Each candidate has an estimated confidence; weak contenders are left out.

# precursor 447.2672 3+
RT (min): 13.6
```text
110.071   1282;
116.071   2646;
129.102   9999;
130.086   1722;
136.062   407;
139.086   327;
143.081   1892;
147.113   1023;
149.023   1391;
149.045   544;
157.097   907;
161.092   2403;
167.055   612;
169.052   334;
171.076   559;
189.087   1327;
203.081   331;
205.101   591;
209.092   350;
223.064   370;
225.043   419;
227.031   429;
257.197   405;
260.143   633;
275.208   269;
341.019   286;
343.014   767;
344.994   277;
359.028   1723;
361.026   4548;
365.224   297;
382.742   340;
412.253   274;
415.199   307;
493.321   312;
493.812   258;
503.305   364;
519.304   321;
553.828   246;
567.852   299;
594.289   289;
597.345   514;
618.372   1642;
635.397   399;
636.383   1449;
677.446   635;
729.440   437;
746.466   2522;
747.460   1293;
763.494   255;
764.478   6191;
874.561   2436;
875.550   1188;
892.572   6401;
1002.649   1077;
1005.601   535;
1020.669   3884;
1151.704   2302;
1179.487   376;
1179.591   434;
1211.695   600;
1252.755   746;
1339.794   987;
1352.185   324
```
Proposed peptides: {"STMKKSFRVKK": "secure"}
Modifications: none
Molecular formula: C59H106N18O15S
Error: -0.6 ppm
Matched intensity: 63%
Taxon: Homo sapiens
Stretches of unproven order: F7-V9
Annotation:
y1-H2O 129.10
y7 892.57
y6 764.48
y8 1020.67
y6-H2O 746.47
y7-H2O 874.56
a2 161.09
y9 1151.70
y1-NH3 130.09
y10-NH3^2+ 618.37
b2 189.09
y7-NH3 875.55
y8-H2O 1002.65
y1 147.11
p 1339.79
y10 1252.76
y5 677.45
int(MK) 260.14
b2-H2O 171.08
b10^2+ 597.35
y2-H2O 257.20
y6^2+ 382.74
int(KSFR) 519.30
y2 275.21

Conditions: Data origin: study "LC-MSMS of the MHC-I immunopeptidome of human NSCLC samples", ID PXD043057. Sample: Homo sapiens. Recorded for this sample: material: lung tumor tissue; clinical group: non-small cell lung carcinoma; extract: MHC class I immunoprecipitation (W6/32), eluted peptides. The peptides were not produced by a protease digestion step. MS used: orbitrap.